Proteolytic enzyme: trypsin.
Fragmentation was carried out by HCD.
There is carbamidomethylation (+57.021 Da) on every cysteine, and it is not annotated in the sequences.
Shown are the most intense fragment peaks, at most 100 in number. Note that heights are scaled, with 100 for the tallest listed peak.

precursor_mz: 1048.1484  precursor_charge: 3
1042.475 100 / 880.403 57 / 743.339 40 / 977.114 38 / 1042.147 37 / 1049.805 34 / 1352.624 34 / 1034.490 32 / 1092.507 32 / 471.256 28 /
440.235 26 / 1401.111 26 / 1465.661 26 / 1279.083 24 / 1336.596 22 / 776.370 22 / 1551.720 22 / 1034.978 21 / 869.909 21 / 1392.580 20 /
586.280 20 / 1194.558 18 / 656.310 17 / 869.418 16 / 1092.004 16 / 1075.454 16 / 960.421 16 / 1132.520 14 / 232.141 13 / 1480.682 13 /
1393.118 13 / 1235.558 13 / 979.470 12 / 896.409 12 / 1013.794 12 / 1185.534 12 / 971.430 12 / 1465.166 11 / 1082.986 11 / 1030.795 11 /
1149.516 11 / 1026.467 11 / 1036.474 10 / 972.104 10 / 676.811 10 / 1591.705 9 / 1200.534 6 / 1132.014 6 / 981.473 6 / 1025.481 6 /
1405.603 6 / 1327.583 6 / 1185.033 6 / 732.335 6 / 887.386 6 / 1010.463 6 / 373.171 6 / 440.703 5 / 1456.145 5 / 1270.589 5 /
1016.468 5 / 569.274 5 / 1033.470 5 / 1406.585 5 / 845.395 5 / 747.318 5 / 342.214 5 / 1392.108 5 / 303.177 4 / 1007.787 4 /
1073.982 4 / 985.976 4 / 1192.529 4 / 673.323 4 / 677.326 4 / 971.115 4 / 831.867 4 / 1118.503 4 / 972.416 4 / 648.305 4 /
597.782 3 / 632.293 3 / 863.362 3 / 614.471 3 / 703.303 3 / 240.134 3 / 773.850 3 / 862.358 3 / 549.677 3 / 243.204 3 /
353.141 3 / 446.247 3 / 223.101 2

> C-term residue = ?
R = arginine.

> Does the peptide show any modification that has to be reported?
None.

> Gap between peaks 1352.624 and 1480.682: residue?
The distance between the peaks is 128.058, which fits the residue mass of glutamine (Q), 128.059.

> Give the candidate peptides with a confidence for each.
NVKEDSTADDSKDSVAQGTTNVHSSEHAGR, 0.99

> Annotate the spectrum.
232.141 y2, 303.177 y3, 342.214 b3, 373.171 int. KED, 440.235 y4, 440.703 y8 2+, 471.256 b4, 569.274 y5, 586.280 b5, 597.782 y11 2+, 648.305 y12 2+, 656.310 y6, 673.323 b6, 676.811 y13 2+, 703.303 b13 2+, 732.335 y14-NH3 2+, 743.339 y7, 776.370 y15 2+, 831.867 b16 2+, 845.395 b8, 863.362 y8-NH3, 869.418 y17 2+, 880.403 y8, 887.386 b17-NH3 2+, 960.421 b9, 979.470 y9, 1016.468 b20-H2O 2+, 1034.490 y20 2+, 1042.147 precursor-H2O 3+, 1042.475 precursor-NH3 3+, 1073.982 b21-NH3 2+, 1075.454 b10, 1082.986 y21-H2O 2+, 1092.004 y21 2+, 1092.507 y21 2+ isotope, 1132.014 b22 2+, 1132.520 b22 2+ isotope, 1149.516 y22 2+, 1185.033 y23 2+, 1185.534 y23 2+ isotope, 1194.558 y11, 1200.534 b23 2+, 1235.558 y24 2+, 1279.083 y25 2+, 1327.583 y26-H2O 2+, 1336.596 y26 2+, 1352.624 y13, 1392.108 y27-H2O 2+, 1392.580 y27-NH3 2+, 1401.111 y27 2+, 1405.603 b13, 1456.145 b28 2+, 1465.166 y28 2+, 1465.661 y28 2+ isotope, 1480.682 y14, 1551.720 y15, 1591.705 b15

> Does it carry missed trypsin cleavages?
2: after K3 and K12.

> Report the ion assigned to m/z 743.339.
m/z 743.339 = y7; the last 7 residues (SSEHAGR), charge 1+.

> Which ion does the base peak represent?
The peak at m/z 1042.475 comes from precursor-NH3 3+, that is, the whole peptide after loss of ammonia.